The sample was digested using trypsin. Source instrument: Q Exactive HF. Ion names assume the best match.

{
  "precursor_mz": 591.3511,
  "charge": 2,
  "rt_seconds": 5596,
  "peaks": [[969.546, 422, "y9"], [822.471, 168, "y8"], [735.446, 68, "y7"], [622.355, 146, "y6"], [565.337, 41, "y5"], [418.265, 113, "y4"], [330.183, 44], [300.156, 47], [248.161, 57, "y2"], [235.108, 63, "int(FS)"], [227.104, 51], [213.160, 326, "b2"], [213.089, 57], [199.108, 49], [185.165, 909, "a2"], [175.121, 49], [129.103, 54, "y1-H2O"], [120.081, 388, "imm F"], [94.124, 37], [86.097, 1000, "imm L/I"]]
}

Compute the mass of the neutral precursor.
A neutral mass of 1180.688 Da follows from (m/z − 1.00728) × 2.

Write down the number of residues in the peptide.
11 amino acid residues.

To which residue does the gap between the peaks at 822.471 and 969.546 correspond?
The gap equals 147.075 and corresponds to phenylalanine (F), which has a residue mass of 147.068.

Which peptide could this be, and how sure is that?
VIFSLGFGLTK
Confidence: 0.99

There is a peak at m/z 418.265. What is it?
The ion observed at m/z 418.265 is y4. It represents the last 4 residues (GLTK), charge 1+.

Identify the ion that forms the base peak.
The ion at m/z 86.097 is imm L/I, corresponding to the immonium ion of leucine or isoleucine.